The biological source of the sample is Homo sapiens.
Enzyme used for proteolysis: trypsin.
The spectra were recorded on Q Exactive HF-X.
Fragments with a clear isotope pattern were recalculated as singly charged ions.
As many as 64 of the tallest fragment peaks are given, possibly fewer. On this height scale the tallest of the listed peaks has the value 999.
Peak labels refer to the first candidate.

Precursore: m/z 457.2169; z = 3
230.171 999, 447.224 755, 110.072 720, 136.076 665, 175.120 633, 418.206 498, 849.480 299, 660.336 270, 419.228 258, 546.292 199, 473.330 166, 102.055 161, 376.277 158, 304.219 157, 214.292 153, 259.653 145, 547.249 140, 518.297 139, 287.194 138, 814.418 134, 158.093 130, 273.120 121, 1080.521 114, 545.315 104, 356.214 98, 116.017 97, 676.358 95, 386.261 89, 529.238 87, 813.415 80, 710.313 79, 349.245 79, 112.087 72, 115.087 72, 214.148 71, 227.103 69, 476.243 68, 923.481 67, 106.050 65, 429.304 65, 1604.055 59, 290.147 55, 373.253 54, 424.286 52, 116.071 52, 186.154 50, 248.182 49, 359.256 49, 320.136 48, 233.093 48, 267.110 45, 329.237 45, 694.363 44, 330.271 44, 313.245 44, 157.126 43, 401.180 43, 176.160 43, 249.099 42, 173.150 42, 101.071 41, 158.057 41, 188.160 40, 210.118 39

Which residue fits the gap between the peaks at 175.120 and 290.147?
The interval measures 115.027 and matches aspartate (D), residue mass 115.027.

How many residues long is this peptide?
It has 10 residues.

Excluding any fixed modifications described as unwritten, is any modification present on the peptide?
Yes (a TMT 6/10/11-plex tag on the N-terminus and carbamidomethylation on C2).

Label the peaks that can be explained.
* 175.120 = y1 +R
* 290.147 = y2 +D
* 418.206 = y4 +GA
* 547.249 = y5 +E
* 710.313 = y6 +Y
* 287.194 = b1 +[+229.1629]-G
* 447.224 = b2 +C[+57.0215]
* 546.292 = b3 +V
* 660.336 = b4 +N
* 158.093 = y1-NH3
* 273.120 = y2-NH3
* 401.180 = y4-NH3
* 529.238 = y5-H2O
* 419.228 = a2
* 518.297 = a3
* 102.055 = immonium E
* 112.087 = immonium R-NH3
* 136.076 = immonium Y
* 230.171 = tag ion

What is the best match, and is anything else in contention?
[+229.1629]-GC[+57.0215]VNYEGADR
How sure: secure, 99%

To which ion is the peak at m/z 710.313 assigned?
The peak at m/z 710.313 comes from y6, that is, the last 6 residues (YEGADR), charge 1+.

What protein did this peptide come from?
Interferon regulatory factor 2-binding protein 2 (IRF2BP2, Q7Z5L9), residues 39 to 48 (other genes whose proteins hold it: 1).

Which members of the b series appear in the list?
b1, b2, b3 and b4.